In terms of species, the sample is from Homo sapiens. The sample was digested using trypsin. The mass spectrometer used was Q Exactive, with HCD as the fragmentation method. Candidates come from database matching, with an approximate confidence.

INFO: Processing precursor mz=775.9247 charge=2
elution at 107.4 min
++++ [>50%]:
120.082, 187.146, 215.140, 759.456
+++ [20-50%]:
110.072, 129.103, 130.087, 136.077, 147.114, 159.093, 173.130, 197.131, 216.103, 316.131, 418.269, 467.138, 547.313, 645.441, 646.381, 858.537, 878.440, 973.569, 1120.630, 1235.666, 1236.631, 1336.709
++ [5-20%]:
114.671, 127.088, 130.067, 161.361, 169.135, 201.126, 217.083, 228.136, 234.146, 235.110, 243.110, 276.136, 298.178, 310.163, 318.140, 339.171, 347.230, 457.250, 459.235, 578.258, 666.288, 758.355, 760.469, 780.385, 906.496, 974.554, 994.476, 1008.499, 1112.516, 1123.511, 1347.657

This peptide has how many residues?
14 residues in total.

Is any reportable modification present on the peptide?
Yes; deamidation on N6.

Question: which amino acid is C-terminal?
Lysine, i.e. K.

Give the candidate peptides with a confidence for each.
LTTDFN[Deamidated]VIVEALSK
Confidence: 99%

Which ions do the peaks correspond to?
immonium F 120.08, b2 215.14, a2 187.15, y9 973.57, y12 1336.71, y6 646.38, y8 858.54, y10 1120.63, internal LS-28 173.13, y11 1235.67, y1 147.11, b2-18 197.13, y1-18 129.10, y4 418.27, y5 547.31, y1-17 130.09, internal LS 201.13, b3-18 298.18, internal TD 217.08, y3 347.23, y2 234.15

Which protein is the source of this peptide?
Lupus La protein (SSB, P05455), residues 61 to 74.

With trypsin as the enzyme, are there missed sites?
No site was missed.

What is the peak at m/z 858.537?
The ion at m/z 858.537 is y8, corresponding to the last 8 residues (VIVEALSK), charge 1+.